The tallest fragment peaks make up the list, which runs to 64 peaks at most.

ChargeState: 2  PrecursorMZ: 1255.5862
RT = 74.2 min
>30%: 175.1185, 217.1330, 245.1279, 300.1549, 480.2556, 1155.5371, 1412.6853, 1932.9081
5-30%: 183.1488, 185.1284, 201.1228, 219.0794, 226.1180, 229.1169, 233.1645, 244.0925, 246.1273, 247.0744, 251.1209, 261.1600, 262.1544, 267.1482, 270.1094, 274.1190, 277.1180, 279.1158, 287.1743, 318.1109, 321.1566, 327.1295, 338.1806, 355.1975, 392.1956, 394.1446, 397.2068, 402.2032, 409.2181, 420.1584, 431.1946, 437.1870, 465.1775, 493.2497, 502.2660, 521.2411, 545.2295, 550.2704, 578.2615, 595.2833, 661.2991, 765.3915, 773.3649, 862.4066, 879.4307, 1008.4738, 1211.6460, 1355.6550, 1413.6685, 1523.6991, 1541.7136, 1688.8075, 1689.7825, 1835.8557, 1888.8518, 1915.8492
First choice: IADMFPFFEGTVFENGIDAAYR - firm, 99%
Modified residues: none | Intensity explained: 71% | Backbone bonds with an ion: 15 of 21 | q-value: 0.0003 | Observed mass: 2509.158 Da | Order taken from the database: I1-A2, G10-F13, G16-I17
Fragment ions:
y1	175.1185
b2	185.1284
internal TV	201.1228
internal FP-28	217.1330
internal DM-28	219.0794
internal ID	229.1169
internal EN	244.0925
internal FP	245.1279
internal DM	247.0744
internal MF-28	251.1209
internal FE	277.1180
internal MF	279.1158
b3	300.1549
internal ADM	318.1109
y2-17	321.1566
y2	338.1806
y3-17	392.1956
internal DMF	394.1446
y3	409.2181
b4	431.1946
internal ADMF	465.1775
y4	480.2556
internal PFFE	521.2411
a5	550.2704
b5	578.2615
y5	595.2833
y7	765.3915
y8-17	862.4066
y8	879.4307
y9	1008.4738
y13	1412.6853
y14-18	1523.6991
y14	1541.7136
y16	1835.8557
y17	1932.9081

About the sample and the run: The proteins were cleaved with trypsin. The fragmentation method was HCD.